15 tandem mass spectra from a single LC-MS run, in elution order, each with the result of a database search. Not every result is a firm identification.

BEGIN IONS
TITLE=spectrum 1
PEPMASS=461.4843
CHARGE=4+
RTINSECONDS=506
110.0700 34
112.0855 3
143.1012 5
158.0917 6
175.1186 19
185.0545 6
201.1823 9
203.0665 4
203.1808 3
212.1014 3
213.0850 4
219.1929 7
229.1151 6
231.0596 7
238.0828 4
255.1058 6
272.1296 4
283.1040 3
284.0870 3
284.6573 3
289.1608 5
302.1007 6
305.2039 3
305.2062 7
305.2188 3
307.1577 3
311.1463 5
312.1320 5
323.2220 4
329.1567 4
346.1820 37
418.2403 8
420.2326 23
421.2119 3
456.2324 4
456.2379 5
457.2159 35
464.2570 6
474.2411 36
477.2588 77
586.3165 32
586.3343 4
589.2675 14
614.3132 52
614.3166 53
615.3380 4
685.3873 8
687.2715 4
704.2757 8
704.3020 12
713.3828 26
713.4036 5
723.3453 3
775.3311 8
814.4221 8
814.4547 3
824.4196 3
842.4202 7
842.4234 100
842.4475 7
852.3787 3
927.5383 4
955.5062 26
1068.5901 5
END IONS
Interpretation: (+304.21)-N(+0.98)GHVEIIAN(+0.98)DQGNR
Estimated confidence: near certain
Mods: an iTRAQ 8-plex tag on the N-terminus, deamidation on N1 and deamidation on N9; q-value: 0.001; Observed mass: 1841.908 Da
Peak identities:
y1 +R	175.1186
y2 +N	289.1608
y3 +G	346.1820
y4 +Q	474.2411
y5 +D	589.2675
y6 +N(+0.98)	704.3020
y7 +A	775.3311
y12+++	456.2324
b1 +(+304.21)-N(+0.98)	420.2326
b2 +G	477.2588
b3 +H	614.3166
b4 +V	713.3828
b5 +E	842.4234
b6 +I	955.5062
b7 +I	1068.5901
y1-NH3	158.0917
y3-NH3	329.1567
y4-NH3	457.2159
y6-NH3	687.2715
b5-H2O	824.4196
a3	586.3165
a4	685.3873
int(N(+0.98)D-CO)	203.0665
int(VE)	229.1151
int(N(+0.98)D)	231.0596
imm. H	110.0700
imm. R-NH3	112.0855

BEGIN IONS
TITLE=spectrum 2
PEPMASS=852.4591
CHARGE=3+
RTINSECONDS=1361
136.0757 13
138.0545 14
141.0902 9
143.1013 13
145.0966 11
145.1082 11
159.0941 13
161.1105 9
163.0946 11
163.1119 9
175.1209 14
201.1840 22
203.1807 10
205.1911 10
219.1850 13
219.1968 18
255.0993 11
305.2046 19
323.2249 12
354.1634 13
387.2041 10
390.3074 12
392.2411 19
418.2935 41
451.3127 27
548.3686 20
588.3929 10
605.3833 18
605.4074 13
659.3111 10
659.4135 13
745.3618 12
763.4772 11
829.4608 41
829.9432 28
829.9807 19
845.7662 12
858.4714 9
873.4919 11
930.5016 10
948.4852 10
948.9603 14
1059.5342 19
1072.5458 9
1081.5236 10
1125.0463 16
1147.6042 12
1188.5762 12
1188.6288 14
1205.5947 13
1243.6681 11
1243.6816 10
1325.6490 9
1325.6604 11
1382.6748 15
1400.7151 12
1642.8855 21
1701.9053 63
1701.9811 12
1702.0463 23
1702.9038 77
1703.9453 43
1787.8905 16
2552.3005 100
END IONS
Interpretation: (+304.21)-LIGAPPGYVGHEEGGQLTEAVR picked at isotope +1
Estimated confidence: very likely
Mods: an iTRAQ 8-plex tag on the N-terminus; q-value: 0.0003; Observed mass: 2554.355 Da (M+1 peak)
Peak identities:
y1 +R	175.1209
y8	873.4919
y9 +G	930.5016
y10 +E	1059.5342
y11 +E	1188.5762
y12 +H	1325.6490
y13 +G	1382.6748
b1 +(+304.21)-L	418.2935
b3 +IG	588.3929
a1	390.3074
imm. Y	136.0757

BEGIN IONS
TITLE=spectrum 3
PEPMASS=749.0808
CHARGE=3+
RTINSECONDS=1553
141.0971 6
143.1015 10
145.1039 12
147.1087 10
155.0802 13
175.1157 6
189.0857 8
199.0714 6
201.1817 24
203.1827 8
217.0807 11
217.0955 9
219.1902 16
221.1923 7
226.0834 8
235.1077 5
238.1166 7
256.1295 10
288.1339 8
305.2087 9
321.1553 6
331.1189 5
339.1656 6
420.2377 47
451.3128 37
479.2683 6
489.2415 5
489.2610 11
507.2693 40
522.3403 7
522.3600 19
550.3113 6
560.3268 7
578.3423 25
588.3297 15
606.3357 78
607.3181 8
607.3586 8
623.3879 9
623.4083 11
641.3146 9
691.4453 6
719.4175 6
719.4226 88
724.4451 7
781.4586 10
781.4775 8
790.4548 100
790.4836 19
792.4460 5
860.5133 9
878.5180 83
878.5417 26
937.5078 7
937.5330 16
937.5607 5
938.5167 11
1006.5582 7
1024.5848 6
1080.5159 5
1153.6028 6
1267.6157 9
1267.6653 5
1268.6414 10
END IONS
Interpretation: (+304.21)-DSVLAFSENVPGTTAK(+304.21) picked at isotope +1
Estimated confidence: very likely
Competing matches: (+304.21)-DSVLAFSEN(+0.98)VPGTTAK(+304.21) - long shot
Mods: an iTRAQ 8-plex tag on the N-terminus and an iTRAQ 8-plex tag on K16; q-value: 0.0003; Observed mass: 2244.221 Da (M+1 peak)
Peak identities for the leading candidate:
y1 +K(+304.21)	451.3128
y2 +A	522.3600
y3 +T	623.4083
y4 +T	724.4451
y5 +G	781.4775
y6 +P	878.5180
b1 +(+304.21)-D	420.2377
b2 +S	507.2693
b3 +V	606.3357
b4 +L	719.4226
b5 +A	790.4548
b6 +F	937.5330
b8 +SE	1153.6028
b9 +N	1267.6653
y6-H2O	860.5133
b2-H2O	489.2610
b3-H2O	588.3297
b7-H2O	1006.5582
a2	479.2683
a3	578.3423
int(PG)	155.0802
int(SE-CO)	189.0857
int(SE-H2O)	199.0714
int(SE)	217.0807
int(FS-H2O)	217.0955
int(FS)	235.1077
int(PGT-H2O)	238.1166
int(PGT)	256.1295

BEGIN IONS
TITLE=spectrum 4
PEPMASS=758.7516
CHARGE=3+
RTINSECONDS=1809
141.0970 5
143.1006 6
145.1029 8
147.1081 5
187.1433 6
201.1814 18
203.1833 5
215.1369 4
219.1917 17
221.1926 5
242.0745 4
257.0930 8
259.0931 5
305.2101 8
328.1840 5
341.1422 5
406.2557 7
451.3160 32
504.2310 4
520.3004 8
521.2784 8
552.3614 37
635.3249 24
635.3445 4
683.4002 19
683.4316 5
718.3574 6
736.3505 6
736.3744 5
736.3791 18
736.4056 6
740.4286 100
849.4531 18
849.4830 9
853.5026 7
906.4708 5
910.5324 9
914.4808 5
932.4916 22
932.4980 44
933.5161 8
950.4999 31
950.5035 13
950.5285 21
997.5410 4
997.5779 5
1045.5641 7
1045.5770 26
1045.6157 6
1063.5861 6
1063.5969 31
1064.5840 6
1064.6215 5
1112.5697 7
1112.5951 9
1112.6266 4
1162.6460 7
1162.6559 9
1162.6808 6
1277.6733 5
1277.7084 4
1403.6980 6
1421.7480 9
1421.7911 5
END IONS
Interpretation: (+304.21)-TNN(+0.98)TLTIVDSGIGMTK(+304.21)
Estimated confidence: likely
Competing matches: (+304.21)-TN(+0.98)NTLTIVDSGIGMTK(+304.21) - long shot
Observed mass: 2273.233 Da
Peak identities for the leading candidate:
y1 +K(+304.21)	451.3160
y2 +T	552.3614
y3 +M	683.4002
y4 +G	740.4286
y5 +I	853.5026
y6 +G	910.5324
y7 +S	997.5779
y8 +D	1112.5951
b1 +(+304.21)-T	406.2557
b2 +N	520.3004
b3 +N(+0.98)	635.3249
b4 +T	736.3791
b5 +L	849.4531
b6 +T	950.5035
b7 +I	1063.5969
b8 +V	1162.6559
b9 +D	1277.6733
b11 +SG	1421.7480
b4-H2O	718.3574
b6-H2O	932.4980
b7-H2O	1045.5770
b11-H2O	1403.6980
int(TL-CO)	187.1433
int(TL)	215.1369
int(IVD)	328.1840
whole tag	305.2101

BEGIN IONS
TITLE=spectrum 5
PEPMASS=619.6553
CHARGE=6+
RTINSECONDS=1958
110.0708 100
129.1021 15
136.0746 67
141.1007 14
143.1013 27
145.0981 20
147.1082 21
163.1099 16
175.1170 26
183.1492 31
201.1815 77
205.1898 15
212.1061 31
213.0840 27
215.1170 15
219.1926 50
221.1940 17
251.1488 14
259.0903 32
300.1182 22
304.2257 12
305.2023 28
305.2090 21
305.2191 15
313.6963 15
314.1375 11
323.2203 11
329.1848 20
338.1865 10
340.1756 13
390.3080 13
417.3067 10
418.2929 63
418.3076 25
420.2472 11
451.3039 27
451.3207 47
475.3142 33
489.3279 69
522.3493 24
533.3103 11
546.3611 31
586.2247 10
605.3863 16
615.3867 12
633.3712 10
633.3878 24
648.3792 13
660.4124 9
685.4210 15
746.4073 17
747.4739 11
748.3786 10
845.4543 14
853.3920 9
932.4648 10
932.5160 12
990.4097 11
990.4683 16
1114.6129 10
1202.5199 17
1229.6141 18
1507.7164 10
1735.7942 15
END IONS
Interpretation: (+304.21)-LGASPDSIAN(+0.98)GIPLEDFGHGHPDPNLTYAK(+304.21)
Estimated confidence: likely
Competing matches: (+304.21)-LGASPDSIANGIPLEDFGHGHPDPNLTYAK(+304.21) picked at isotope +1 - long shot; (+304.21)-LGASPDSIANGIPLEDFGHGHPDPN(+0.98)LTYAK(+304.21) - long shot
Observed mass: 3711.888 Da
Peak identities for the leading candidate:
y1 +K(+304.21)	451.3207
y2 +A	522.3493
y3 +Y	685.4210
b1 +(+304.21)-L	418.2929
b2 +G	475.3142
b3 +A	546.3611
b4 +S	633.3878
b6 +PD	845.4543
b7 +S	932.5160
b4-H2O	615.3867
a1	390.3080
int(SPD)	300.1182
int(NLT)	329.1848
imm. H	110.0708
imm. Y	136.0746

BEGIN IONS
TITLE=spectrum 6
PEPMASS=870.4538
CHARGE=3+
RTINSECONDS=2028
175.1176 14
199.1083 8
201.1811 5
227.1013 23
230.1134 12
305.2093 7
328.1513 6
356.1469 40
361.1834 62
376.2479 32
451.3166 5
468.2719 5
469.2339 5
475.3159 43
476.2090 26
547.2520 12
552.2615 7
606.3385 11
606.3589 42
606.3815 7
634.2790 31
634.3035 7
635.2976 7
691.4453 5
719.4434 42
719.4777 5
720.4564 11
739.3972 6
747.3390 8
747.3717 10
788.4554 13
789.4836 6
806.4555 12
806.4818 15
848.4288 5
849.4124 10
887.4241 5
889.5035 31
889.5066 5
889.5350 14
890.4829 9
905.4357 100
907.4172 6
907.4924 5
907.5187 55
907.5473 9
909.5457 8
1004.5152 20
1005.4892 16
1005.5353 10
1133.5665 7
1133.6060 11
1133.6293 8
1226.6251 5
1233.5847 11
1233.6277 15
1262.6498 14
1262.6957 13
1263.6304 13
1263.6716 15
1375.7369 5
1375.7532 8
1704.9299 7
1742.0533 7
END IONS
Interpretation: (+304.21)-AVMISTPEEITQVGTISAN(+0.98)GER picked at isotope +1
Estimated confidence: very likely
Mods: an iTRAQ 8-plex tag on the N-terminus and deamidation on N19; Observed mass: 2608.340 Da (M+1 peak)
Peak identities:
y1 +R	175.1176
y3 +GE	361.1834
y4 +N(+0.98)	476.2090
y5 +A	547.2520
y6 +S	634.2790
y7 +I	747.3717
y9 +GT	905.4357
y10 +V	1004.5152
y12 +TQ	1233.6277
b1 +(+304.21)-A	376.2479
b2 +V	475.3159
b3 +M	606.3589
b4 +I	719.4434
b5 +S	806.4818
b6 +T	907.5187
b8 +PE	1133.6293
b9 +E	1262.6498
b10 +I	1375.7369
y9-H2O	887.4241
b5-H2O	788.4554
b6-H2O	889.5066
a4	691.4453
int(TP)	199.1083
int(PE)	227.1013
int(TQ)	230.1134
int(TPE)	328.1513
int(PEE)	356.1469

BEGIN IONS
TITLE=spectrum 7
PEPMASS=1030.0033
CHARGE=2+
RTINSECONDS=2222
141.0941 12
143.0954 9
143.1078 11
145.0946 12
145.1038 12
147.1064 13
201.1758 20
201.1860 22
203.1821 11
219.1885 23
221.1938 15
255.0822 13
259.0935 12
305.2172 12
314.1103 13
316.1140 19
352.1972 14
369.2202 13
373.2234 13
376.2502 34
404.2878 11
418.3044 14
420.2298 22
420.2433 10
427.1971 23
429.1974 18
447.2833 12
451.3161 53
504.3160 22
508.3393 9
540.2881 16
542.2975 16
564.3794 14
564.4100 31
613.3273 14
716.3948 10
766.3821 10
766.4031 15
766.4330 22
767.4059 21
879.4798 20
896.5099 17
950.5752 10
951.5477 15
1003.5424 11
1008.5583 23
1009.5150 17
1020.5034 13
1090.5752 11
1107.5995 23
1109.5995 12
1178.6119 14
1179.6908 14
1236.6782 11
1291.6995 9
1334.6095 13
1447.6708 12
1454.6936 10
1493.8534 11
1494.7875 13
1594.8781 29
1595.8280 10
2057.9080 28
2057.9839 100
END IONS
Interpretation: (+304.21)-DSGSMYTDWDILPPR picked at isotope +2
Estimated confidence: toss-up
Observed mass: 2057.992 Da (M+2 peak)
Peak identities:
y3 +PPR	369.2202
y7	896.5099
b1 +(+304.21)-D	420.2433
y3-NH3	352.1972
y7-NH3	879.4798
p-NH3++	1020.5034

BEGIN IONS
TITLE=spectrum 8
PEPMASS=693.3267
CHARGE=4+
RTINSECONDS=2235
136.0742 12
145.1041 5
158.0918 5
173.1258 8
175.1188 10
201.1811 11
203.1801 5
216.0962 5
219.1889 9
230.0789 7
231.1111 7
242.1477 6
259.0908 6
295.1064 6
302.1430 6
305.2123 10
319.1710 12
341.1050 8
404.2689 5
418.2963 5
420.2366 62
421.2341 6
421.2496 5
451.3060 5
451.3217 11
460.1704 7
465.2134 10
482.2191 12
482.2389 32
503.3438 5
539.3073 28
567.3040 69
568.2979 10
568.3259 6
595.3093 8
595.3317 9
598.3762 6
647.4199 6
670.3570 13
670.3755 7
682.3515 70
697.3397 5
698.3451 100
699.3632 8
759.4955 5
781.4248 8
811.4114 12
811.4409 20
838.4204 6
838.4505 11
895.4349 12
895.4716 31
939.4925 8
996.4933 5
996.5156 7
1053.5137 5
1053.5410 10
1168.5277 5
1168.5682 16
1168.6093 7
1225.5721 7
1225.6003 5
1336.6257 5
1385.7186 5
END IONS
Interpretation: (+304.21)-DFMIQGGDFTEGN(+0.98)GTGGVSIYGSR
Estimated confidence: likely
Competing matches: (+304.21)-DFMIQGGDFTEGNGTGGVSIYGSR picked at isotope +1 - long shot
Observed mass: 2769.278 Da
Peak identities for the leading candidate:
y1 +R	175.1188
y3 +GS	319.1710
y4 +Y	482.2389
y5 +I	595.3093
y6 +S	682.3515
y7 +V	781.4248
y8 +G	838.4505
y9 +G	895.4716
y13	1225.5721
b1 +(+304.21)-D	420.2366
b2 +F	567.3040
b3 +M	698.3451
b4 +I	811.4409
b5 +Q	939.4925
b6 +G	996.5156
b7 +G	1053.5410
b8 +D	1168.5682
y1-NH3	158.0918
y3-NH3	302.1430
y4-NH3	465.2134
y14-H2O	1336.6257
a2	539.3073
a3	670.3570
int(GTG)	216.0962
int(GGD)	230.0789
imm. Y	136.0742
whole tag	305.2123

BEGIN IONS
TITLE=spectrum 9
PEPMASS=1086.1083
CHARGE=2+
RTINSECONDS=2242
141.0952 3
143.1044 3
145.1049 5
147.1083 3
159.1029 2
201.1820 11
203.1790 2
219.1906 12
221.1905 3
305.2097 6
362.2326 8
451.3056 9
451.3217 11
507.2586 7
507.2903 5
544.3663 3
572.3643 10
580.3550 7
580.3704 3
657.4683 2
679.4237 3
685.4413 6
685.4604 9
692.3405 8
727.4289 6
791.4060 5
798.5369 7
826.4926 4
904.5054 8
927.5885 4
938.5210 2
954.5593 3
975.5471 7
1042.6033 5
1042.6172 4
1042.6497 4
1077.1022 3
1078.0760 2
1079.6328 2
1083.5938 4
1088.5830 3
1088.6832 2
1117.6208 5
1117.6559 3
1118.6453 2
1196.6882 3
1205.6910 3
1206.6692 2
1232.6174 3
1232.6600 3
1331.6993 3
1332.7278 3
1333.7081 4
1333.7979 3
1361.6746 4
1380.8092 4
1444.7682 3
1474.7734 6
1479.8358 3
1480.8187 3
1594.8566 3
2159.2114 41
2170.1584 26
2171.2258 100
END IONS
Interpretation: (+304.21)-SN(+0.98)GQVLAINEIFEK(+304.21)
Estimated confidence: very likely
Competing matches: (+304.21)-SNGQ(+0.98)VLAINEIFEK(+304.21) - long shot
Mods: an iTRAQ 8-plex tag on the N-terminus, deamidation on N2 and an iTRAQ 8-plex tag on K14; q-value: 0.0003; Observed mass: 2170.202 Da
Peak identities for the leading candidate:
y1 +K(+304.21)	451.3217
y2 +E	580.3550
y3 +F	727.4289
y6 +NEI	1083.5938
y7 +I	1196.6882
y9 +LA	1380.8092
b4	692.3405
b5 +V	791.4060
b6 +L	904.5054
b7 +A	975.5471
b10 +INE	1331.6993
b11 +I	1444.7682
p-H2O++	1077.1022
whole tag	305.2097

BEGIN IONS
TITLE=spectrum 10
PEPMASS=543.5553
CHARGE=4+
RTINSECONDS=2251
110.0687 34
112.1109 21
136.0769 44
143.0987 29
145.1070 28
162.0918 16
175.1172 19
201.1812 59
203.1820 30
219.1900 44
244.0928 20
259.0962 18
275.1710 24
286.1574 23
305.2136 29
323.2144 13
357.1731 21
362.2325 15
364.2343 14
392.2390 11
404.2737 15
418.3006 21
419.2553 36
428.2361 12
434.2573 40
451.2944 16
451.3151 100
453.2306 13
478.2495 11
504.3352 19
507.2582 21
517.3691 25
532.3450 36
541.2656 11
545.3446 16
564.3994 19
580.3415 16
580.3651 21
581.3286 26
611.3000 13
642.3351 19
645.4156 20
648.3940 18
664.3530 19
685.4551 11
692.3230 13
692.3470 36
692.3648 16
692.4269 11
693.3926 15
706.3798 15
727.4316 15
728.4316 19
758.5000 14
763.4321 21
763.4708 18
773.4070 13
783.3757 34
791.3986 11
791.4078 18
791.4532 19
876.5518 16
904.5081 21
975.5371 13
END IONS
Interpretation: (+304.21)-SN(+0.98)GQVLAINEIFEK(+304.21)
Estimated confidence: very likely
Competing matches: (+304.21)-SNGQ(+0.98)VLAINEIFEK(+304.21) - long shot
Mods: an iTRAQ 8-plex tag on the N-terminus, deamidation on N2 and an iTRAQ 8-plex tag on K14; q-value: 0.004; Observed mass: 2170.192 Da
Peak identities for the leading candidate:
y1 +K(+304.21)	451.3151
y2 +E	580.3651
y3 +F	727.4316
b1 +(+304.21)-S	392.2390
b4 +N(+0.98)GQ	692.3470
b5 +V	791.4078
b6 +L	904.5081
b7 +A	975.5371
b5-H2O	773.4070
a4	664.3530
whole tag	305.2136

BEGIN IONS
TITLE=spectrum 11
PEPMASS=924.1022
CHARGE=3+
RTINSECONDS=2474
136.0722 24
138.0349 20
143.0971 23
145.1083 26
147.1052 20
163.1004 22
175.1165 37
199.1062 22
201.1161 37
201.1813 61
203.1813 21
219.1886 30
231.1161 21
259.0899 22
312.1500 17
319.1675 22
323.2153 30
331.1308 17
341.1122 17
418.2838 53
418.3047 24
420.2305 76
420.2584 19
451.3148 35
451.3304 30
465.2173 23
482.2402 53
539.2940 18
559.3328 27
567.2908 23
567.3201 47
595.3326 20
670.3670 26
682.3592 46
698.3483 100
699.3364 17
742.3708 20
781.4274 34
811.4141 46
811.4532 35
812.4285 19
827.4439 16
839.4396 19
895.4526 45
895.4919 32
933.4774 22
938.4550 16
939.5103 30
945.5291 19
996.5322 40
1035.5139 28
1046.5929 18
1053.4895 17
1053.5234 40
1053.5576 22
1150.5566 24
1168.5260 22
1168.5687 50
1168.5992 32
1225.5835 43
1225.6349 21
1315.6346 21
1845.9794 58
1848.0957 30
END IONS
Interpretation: (+304.21)-DFMIQGGDFTEGN(+0.98)GTGGVSIYGSR
Estimated confidence: likely
Competing matches: (+304.21)-DFMIQGGDFTEGNGTGGVSIYGSR picked at isotope +1 - long shot
Observed mass: 2769.285 Da
Peak identities for the leading candidate:
y1 +R	175.1165
y3 +GS	319.1675
y4 +Y	482.2402
y6 +SI	682.3592
y7 +V	781.4274
y9 +GG	895.4526
y13	1225.5835
b3 +(+304.21)-DFM	698.3483
b6 +IQG	996.5322
b7 +G	1053.5234
b8 +D	1168.5687
b9 +F	1315.6346
y4-NH3	465.2173
b7-H2O	1035.5139
b8-H2O	1150.5566

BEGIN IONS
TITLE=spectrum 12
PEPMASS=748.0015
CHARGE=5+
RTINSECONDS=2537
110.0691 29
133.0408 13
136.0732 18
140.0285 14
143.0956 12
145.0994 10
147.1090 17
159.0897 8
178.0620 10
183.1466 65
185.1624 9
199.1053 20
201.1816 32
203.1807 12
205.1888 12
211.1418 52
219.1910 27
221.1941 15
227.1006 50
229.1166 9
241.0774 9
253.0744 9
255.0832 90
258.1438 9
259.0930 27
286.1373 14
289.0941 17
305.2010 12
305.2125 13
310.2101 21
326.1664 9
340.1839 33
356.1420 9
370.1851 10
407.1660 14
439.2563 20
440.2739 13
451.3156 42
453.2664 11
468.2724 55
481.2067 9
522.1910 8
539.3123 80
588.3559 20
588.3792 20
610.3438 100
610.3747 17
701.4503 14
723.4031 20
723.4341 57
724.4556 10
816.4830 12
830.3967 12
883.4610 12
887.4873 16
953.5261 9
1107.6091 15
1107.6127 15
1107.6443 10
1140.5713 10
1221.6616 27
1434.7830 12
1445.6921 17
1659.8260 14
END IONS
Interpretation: (+304.21)-YAAIC(+57.02)QEN(+0.98)GLVPIVEPEILVDGPHDIHK(+304.21)
Estimated confidence: likely
Competing matches: (+304.21)-YAAIC(+57.02)QENGLVPIVEPEILVDGPHDIHK(+304.21) picked at isotope +1 - long shot
Observed mass: 3734.971 Da
Peak identities for the leading candidate:
y1 +K(+304.21)	451.3156
y2 +H	588.3792
y3 +I	701.4503
y4 +D	816.4830
y5 +H	953.5261
y7 +GP	1107.6127
y10 +LVD	1434.7830
y13++ +PEI	887.4873
b1 +(+304.21)-Y	468.2724
b2 +A	539.3123
b3 +A	610.3438
b4 +I	723.4341
b5 +C(+57.02)	883.4610
b7 +QE	1140.5713
a1	440.2739
int(N(+0.98)GL)	286.1373
int(LVP)	310.2101
int(VEP)	326.1664
int(PEI)	340.1839
int(EPE)	356.1420
int(DGPH)	407.1660
int(PEIL)	453.2664
imm. H	110.0691
imm. C(cam)	133.0408
imm. Y	136.0732
whole tag	305.2125

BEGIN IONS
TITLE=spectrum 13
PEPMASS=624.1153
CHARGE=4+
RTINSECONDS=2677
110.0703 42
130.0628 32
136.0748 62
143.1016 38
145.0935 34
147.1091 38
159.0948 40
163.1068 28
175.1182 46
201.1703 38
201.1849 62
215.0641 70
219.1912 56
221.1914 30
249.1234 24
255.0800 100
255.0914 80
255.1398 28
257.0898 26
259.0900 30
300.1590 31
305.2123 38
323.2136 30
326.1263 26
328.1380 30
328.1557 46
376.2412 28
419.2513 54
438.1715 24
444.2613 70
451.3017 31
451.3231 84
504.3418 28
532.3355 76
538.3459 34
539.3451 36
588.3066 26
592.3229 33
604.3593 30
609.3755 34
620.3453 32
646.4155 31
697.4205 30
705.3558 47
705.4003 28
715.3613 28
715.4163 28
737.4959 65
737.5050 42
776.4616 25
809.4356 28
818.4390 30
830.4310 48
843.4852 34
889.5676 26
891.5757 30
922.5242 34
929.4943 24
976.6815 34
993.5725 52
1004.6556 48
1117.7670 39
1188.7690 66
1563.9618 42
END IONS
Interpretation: (+304.21)-K(+304.21)PGLIALFDVDGTLTAPR picked at isotope +1
Estimated confidence: very likely
Mods: an iTRAQ 8-plex tag on the N-terminus and an iTRAQ 8-plex tag on K1; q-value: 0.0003; Observed mass: 2492.432 Da (M+1 peak)
Peak identities:
y1 +R	175.1182
y4 +TAP	444.2613
y7 +GTL	715.4163
y8 +D	830.4310
y9 +V	929.4943
b1 +(+304.21)-K(+304.21)	737.5050
b3 +PG	891.5757
b4 +L	1004.6556
b5 +I	1117.7670
b6 +A	1188.7690
b9 +LFD	1563.9618
y2-NH3	255.1398
whole tag	305.2123

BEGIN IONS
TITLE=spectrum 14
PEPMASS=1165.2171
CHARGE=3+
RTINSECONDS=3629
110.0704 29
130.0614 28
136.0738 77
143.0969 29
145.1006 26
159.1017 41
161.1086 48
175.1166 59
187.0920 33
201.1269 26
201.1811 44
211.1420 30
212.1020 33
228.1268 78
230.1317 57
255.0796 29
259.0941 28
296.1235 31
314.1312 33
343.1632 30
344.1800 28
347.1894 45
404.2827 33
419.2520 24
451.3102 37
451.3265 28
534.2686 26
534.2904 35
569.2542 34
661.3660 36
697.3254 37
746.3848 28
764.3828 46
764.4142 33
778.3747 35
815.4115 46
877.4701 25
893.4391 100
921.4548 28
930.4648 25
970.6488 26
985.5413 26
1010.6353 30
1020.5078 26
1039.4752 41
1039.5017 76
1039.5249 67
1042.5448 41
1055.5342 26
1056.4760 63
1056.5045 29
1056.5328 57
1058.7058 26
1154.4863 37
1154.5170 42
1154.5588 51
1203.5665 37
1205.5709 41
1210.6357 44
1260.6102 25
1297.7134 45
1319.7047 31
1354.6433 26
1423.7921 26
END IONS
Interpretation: (+304.21)-NDMVEYFGEQLSGFAFTVN(+0.98)GWVQSYGSR
Estimated confidence: very likely
Mods: an iTRAQ 8-plex tag on the N-terminus and deamidation on N19; Observed mass: 3492.629 Da
Peak identities:
y1 +R	175.1166
y6	697.3254
y9 +GWV	1039.5017
y10 +N(+0.98)	1154.5170
y12 +TV	1354.6433
b1 +(+304.21)-N	419.2520
b2 +D	534.2904
b4 +MV	764.3828
b5 +E	893.4391
b6 +Y	1056.5045
b7 +F	1203.5665
b8 +G	1260.6102
y7-H2O	778.3747
y10-NH3++	569.2542
b4-H2O	746.3848
b6-NH3	1039.4752
imm. Y	136.0738

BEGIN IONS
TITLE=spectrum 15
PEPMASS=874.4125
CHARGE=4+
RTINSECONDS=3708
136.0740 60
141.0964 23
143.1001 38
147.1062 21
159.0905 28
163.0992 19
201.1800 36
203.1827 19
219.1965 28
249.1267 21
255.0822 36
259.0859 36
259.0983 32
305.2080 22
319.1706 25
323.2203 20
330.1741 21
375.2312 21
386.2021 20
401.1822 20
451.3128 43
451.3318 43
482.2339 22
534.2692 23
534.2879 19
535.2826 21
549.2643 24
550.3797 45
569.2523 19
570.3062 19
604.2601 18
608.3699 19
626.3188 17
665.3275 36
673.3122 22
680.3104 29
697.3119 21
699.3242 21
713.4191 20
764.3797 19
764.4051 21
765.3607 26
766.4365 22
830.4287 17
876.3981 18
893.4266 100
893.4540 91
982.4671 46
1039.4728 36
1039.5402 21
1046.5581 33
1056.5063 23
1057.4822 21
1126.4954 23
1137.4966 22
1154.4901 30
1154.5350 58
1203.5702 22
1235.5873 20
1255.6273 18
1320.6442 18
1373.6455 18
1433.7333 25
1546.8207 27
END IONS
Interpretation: (+304.21)-NDMVEYFGEQLSGFAFTVN(+0.98)GWVQSYGSR picked at isotope +1
Estimated confidence: very likely
Mods: an iTRAQ 8-plex tag on the N-terminus and deamidation on N19; Observed mass: 3493.621 Da (M+1 peak)
Peak identities:
y3 +GSR	319.1706
y4 +Y	482.2339
y8	982.4671
y10 +N(+0.98)G	1154.5350
b2 +(+304.21)-ND	534.2879
b3 +M	665.3275
b4 +V	764.3797
b5 +E	893.4266
b6 +Y	1056.5063
b7 +F	1203.5702
y6-NH3	680.3104
y10-NH3	1137.4966
y10-NH3++	569.2523
y11-H2O	1235.5873
b5-NH3	876.3981
b6-NH3	1039.4728
int(QLSG)	386.2021
imm. Y	136.0740
imm. W	159.0905

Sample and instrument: The sample originates from Arachis hypogaea. Sample details: run type: fraction series; material: shell; extract: high-pH reversed-phase peptide fraction; itraq channels: mixed treatment conditions. Peptides were generated by digestion with trypsin. Instrument: TripleTOF 5600.